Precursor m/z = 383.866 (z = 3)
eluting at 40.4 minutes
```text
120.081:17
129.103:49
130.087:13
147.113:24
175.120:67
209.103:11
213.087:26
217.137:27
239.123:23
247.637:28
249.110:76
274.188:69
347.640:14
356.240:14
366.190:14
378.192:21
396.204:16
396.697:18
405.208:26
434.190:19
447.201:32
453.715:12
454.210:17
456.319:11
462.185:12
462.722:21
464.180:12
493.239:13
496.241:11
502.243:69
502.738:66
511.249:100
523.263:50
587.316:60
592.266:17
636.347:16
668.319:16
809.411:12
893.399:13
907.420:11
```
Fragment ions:
y1	147.113
y4	456.319
y7	809.411
y7 2+	405.208
y8 2+	462.722
y9 2+	511.249
b6 2+	347.640
b9 2+	502.243
y1-H2O	129.103
y1-NH3	130.087
y5-NH3	592.266
y7-H2O 2+	396.204
y7-NH3 2+	396.697
y8-H2O 2+	453.715
y8-NH3 2+	454.210
y9-NH3 2+	502.738
b9-H2O 2+	493.239
p-NH3 3+	378.192
int PD	213.087
Best match: KPDLSDPVLK + a calcium ion in place of two protons (+37.947 Da) (site open) (confidence 0.90)
Protein match: Cytochrome b6-f complex subunit 4 (petD, P23230)
Measured neutral mass: 1148.576 Da

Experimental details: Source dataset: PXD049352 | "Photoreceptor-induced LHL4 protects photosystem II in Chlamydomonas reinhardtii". Species of origin: Chlamydomonas reinhardtii. The proteins underwent trypsin digestion. Tandem mass spectra were obtained on Orbitrap Exploris 480.